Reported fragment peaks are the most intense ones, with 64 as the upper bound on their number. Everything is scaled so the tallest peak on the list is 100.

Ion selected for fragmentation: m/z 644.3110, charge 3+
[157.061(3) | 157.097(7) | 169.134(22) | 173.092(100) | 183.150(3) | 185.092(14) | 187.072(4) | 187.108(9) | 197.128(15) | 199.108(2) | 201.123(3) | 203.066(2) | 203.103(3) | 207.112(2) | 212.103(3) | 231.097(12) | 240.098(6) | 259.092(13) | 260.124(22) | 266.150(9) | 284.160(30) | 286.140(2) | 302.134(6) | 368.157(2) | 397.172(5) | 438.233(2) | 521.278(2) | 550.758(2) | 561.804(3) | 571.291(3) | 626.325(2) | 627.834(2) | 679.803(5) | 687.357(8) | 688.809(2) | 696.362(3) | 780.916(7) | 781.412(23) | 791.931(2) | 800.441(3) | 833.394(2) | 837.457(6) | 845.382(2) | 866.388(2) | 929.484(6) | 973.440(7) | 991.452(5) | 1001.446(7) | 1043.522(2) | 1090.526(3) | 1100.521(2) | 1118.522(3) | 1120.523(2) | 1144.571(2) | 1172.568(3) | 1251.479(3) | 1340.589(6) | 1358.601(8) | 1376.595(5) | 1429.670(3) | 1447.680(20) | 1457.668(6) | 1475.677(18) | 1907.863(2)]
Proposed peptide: EEVGEYRQPSGGSVPVSPG
Confidence: probable, 90%
Modifications: none
Elemental formula: C82H127N23O31
Theoretical neutral mass: 1929.9068 Da
Precursor error: +2.2 ppm
Matched intensity: 69%
Marked peaks: internal VG at 157.10, internal VP-CO at 169.13, y2 at 173.09, internal PS at 185.09, internal GE at 187.07, internal SV at 187.11, internal VP at 197.13, a2 at 231.10, b2 at 259.09, y3 at 260.12, internal SVP-H2O at 266.15, internal SVP at 284.16, internal EVG at 286.14, b4-H2O at 397.17, y5-H2O at 438.23, b13-H2O++ at 679.80, b13++ at 688.81, b7-H2O at 845.38, b8-H2O at 973.44, b8 at 991.45, b13-H2O at 1358.60, a14 at 1447.68, b14-H2O at 1457.67, b14 at 1475.68

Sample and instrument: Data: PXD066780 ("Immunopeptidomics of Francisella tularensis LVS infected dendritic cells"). Digestion: none; peptides measured without protease treatment. MS instrument: Q Exactive.